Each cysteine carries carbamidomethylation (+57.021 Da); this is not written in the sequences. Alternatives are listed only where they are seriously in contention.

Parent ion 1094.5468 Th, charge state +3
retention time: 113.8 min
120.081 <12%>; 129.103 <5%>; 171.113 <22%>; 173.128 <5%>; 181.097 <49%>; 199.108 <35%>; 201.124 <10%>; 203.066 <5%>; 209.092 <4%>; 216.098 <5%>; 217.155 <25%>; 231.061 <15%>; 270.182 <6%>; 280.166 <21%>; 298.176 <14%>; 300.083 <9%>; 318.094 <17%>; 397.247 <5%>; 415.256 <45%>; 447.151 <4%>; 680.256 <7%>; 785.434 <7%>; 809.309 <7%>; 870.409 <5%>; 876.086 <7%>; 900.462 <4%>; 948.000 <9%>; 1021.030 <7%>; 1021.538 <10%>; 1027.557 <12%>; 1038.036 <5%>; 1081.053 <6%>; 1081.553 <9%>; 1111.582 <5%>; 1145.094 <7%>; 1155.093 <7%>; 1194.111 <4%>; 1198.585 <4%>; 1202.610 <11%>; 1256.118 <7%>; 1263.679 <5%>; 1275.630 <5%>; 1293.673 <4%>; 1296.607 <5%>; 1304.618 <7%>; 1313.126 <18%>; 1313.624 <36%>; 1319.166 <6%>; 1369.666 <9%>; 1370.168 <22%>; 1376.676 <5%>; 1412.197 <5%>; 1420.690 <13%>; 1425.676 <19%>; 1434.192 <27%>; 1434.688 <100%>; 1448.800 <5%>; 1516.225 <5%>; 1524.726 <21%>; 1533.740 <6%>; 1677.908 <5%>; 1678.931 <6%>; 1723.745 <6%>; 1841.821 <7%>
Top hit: DDSFNTFFSETGAGKHVPRAVFVDLEPTVV
Match probability: 90%
Molecular formula: C149H221N37O47
Theoretical neutral mass: 3280.6041 Da
Precursor error: +4.4 ppm
Intensity explained: 44%
Backbone bonds with an ion: 7 of 29
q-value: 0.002
Fragment assignments: 120.081 -> imm F, 203.066 -> a2, 217.155 -> y2, 231.061 -> b2, 280.166 -> internal PTV-H2O, 298.176 -> internal PTV, 300.083 -> b3-H2O, 318.094 -> b3, 397.247 -> y4-H2O, 415.256 -> y4, 447.151 -> b4-H2O, 680.256 -> b6, 809.309 -> b7-H2O, 1304.618 -> b24-NH3^2, 1313.126 -> b24^2, 1313.624 -> b24^2 iso1, 1369.666 -> b25^2, 1370.168 -> b25^2 iso1, 1425.676 -> b26-NH3^2, 1434.192 -> b26^2, 1524.726 -> b28-NH3^2, 1723.745 -> b16-H2O

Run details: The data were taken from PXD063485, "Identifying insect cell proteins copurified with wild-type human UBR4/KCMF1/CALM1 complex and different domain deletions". Biological source: Trichoplusia ni. Recorded for this sample: strain: High Five cells; material: purified recombinant human UBR4/KCMF1/CALM1 complex with copurified insect proteins; extract: HisTrap affinity and size-exclusion purification. The peptides come from proteins digested with Asp-N. Spectra from Orbitrap Exploris 480, fragmentation method HCD.